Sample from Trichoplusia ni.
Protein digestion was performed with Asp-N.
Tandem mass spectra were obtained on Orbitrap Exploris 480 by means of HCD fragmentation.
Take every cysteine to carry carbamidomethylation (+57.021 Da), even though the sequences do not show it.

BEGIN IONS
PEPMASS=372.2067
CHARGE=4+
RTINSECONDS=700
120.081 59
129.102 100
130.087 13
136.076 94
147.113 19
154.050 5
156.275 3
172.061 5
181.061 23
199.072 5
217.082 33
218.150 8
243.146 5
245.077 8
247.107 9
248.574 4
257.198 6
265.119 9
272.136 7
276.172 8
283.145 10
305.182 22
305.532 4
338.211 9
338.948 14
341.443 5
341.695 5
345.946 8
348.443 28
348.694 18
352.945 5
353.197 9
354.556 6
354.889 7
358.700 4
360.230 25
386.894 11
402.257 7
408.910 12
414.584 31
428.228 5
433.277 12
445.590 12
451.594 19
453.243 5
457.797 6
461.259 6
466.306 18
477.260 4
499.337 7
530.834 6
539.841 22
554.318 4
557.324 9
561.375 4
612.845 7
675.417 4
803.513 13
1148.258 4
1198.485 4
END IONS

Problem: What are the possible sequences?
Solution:
1) DEYFKKNKKSAK (prob. 99%)

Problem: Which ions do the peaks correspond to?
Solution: 120.081 = F immonium | 129.102 = y1-H2O | 130.087 = y1-NH3 | 136.076 = Y immonium | 147.113 = y1 | 217.082 = a2 | 218.150 = y2 | 243.146 = internal KN | 245.077 = b2 | 257.198 = internal KK | 276.172 = internal FK | 305.182 = y3 | 338.211 = y6++ | 360.230 = y9+++ | 402.257 = y7++ | 414.584 = y10+++ | 433.277 = y4 | 457.797 = y8-NH3++ | 466.306 = y8++ | 499.337 = internal KKNK | 530.834 = y9-H2O++ | 539.841 = y9++ | 561.375 = y5 | 675.417 = y6 | 803.513 = y7

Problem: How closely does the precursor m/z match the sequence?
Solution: Error -0.7 ppm vs. calculated m/z 372.2070.

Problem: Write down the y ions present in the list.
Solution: y1, y2, y3, y4, y5, y6, y7, y8, y9 and y10.